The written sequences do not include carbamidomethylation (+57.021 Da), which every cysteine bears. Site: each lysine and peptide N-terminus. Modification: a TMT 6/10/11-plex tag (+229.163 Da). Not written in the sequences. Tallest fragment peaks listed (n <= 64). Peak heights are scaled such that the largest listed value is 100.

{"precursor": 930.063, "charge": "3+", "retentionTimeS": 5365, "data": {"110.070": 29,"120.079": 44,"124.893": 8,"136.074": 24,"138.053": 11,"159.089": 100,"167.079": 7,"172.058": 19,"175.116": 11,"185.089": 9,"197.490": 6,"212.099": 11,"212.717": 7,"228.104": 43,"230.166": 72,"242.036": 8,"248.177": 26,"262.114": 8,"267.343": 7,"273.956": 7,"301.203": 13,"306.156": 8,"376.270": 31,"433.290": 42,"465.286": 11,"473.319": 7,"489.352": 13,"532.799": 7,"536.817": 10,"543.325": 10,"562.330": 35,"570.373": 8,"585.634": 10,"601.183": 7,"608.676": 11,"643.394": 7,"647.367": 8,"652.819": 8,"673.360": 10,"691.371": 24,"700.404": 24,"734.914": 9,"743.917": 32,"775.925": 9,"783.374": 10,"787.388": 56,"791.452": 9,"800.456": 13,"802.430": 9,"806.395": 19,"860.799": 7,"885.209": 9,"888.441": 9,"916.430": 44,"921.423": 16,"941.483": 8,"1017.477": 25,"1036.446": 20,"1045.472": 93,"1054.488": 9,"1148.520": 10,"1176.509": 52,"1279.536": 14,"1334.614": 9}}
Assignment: ALEEDEEMWFNEDDDEEGK
How sure: very high
Alternatives: none
Chemical formula: C113[13C]8H176N24[15N]2O47S
Monoisotopic mass: 2787.2111 Da
Backbone bonds with an ion: 14 of 18
Source protein: Serine/threonine-protein phosphatase 4 regulatory subunit 3B (Ppp4r3b, Q922R5)
Position in protein: 676-694
Organism: Mus musculus
Neutral mass: 2787.167 Da
Residues whose order the peaks leave open: L2-E3, E4-D5, W9-F10, N11-E12
Peak assignments: 376.270 is y1; 433.290 is y2; 562.330 is y3; 691.371 is y4; 806.395 is y5; 921.423 is y6; 1036.446 is y7; 1279.536 is y9; 301.203 is b1; 543.325 is b3; 787.388 is b5; 916.430 is b6; 1045.472 is b7; 1176.509 is b8; 673.360 is y4-18; 888.441 is a6; 1017.477 is a7; 1148.520 is a8; 262.114 is int. FN; 120.079 is Imm-F; 159.089 is Imm-W; 230.166 is tag ion

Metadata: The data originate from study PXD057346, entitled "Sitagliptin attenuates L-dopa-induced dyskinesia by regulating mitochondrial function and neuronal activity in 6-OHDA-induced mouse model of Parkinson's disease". This one is from Mus musculus. Experimental condition: run type: fraction series; material: striatum; mixed conditions: vehicle + L-dopa and sitagliptin + L-dopa; fraction: fraction 05. Proteolysis was carried out with trypsin. Acquired on Orbitrap Exploris 240 with HCD.